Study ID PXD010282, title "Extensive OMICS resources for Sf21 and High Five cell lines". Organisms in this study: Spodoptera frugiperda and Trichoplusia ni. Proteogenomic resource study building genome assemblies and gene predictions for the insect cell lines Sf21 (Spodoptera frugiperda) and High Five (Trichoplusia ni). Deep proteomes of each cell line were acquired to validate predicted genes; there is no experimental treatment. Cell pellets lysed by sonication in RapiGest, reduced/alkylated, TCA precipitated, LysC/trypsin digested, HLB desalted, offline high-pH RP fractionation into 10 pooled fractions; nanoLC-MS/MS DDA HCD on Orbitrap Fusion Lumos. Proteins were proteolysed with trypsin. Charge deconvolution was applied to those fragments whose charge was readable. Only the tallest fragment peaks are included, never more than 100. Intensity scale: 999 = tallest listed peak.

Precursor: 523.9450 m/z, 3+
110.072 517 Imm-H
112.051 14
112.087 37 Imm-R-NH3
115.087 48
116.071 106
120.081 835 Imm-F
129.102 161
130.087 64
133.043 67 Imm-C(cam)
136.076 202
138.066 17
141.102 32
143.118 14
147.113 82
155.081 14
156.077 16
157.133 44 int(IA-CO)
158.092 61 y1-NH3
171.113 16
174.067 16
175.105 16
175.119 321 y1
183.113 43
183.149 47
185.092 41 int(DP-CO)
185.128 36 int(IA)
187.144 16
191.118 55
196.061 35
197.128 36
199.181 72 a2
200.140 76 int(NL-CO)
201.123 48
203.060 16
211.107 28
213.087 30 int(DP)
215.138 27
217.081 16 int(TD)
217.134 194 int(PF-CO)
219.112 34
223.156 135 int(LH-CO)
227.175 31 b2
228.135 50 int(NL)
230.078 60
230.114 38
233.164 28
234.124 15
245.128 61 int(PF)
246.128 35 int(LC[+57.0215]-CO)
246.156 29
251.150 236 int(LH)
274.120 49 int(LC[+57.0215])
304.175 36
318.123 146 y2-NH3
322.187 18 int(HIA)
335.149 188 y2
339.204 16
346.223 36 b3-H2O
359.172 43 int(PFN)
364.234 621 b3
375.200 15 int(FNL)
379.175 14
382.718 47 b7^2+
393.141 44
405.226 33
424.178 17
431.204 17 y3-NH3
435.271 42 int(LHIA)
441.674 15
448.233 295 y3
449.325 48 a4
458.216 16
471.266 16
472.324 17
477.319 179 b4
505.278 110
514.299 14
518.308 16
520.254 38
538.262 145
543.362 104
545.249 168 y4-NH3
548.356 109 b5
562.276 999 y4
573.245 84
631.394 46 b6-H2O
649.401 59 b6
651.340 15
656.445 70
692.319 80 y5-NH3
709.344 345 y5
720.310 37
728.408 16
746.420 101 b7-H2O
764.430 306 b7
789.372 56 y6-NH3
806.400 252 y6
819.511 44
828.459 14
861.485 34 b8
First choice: LLHIATDPFNLC[+57.0215]R
Conf.: 99%
Mods: carbamidomethylation on C12
Chemical formula: C70H112N20O19S
Theoretical neutral mass: 1568.8133 Da
Cleavages seen: 11 of 12
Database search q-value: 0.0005
Taxon: Spodoptera frugiperda